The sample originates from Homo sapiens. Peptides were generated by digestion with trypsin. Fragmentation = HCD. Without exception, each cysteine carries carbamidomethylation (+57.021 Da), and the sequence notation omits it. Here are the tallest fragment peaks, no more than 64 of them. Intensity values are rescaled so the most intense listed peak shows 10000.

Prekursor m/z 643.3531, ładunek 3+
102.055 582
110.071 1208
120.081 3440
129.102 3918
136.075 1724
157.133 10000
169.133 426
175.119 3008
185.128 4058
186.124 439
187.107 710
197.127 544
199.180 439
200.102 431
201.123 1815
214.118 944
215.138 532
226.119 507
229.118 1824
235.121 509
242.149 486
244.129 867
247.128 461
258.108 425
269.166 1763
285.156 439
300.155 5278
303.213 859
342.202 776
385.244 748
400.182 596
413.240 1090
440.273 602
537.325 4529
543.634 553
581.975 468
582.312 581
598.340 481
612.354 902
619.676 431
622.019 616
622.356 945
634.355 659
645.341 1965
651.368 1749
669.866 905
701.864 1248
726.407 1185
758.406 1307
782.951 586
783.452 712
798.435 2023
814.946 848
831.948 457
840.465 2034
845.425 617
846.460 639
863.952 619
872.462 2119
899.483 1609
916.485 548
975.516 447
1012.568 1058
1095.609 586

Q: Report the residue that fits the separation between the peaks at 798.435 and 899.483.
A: Measured gap 101.048 versus residue mass 101.048: a match to threonine (T).

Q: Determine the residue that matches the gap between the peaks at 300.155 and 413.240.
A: For a gap of 113.085, the match is leucine or isoleucine (L/I), with residue mass 113.084.

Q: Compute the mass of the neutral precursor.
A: 1927.037 Da, found by subtracting 1.00728 from the m/z and multiplying the difference by 3.

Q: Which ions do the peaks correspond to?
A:
m/z 175.119: y1 +R
m/z 303.213: y2 +K
m/z 440.273: y3 +H
m/z 537.325: y4 +P
m/z 269.166: y4++
m/z 651.368: y5 +N
m/z 798.435: y6 +F
m/z 899.483: y7 +T
m/z 1012.568: y8 +L
m/z 701.864: y11++ +DKM[Oxidation]
m/z 758.406: y12++ +L
m/z 814.946: y13++ +L
m/z 543.634: y13+++
m/z 872.462: y14++ +D
m/z 581.975: y14+++
m/z 619.676: y15+++ +L
m/z 185.128: b2 +AL
m/z 300.155: b3 +D
m/z 413.240: b4 +L
m/z 916.485: b8
m/z 1095.609: y9-CH4SO
m/z 669.866: y11-CH4SO++
m/z 726.407: y12-CH4SO++
m/z 782.951: y13-CH4SO++
m/z 840.465: y14-CH4SO++
m/z 863.952: y14-NH3++
m/z 157.133: a2
m/z 385.244: a4
m/z 622.019: precursor-CH4SO+++
m/z 197.127: internal LT-H2O
m/z 201.123: internal LD-CO
m/z 215.138: internal LT
m/z 229.118: internal LD
m/z 244.129: internal DK
m/z 342.202: internal LDL
m/z 110.071: imm. H
m/z 120.081: imm. F
m/z 582.312: y14+++ 13C
m/z 622.356: precursor-CH4SO+++ 13C
m/z 783.452: y13-CH4SO++ 13C

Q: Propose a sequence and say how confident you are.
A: ALDLLDKM[Oxidation]LTFNPHKR, 99%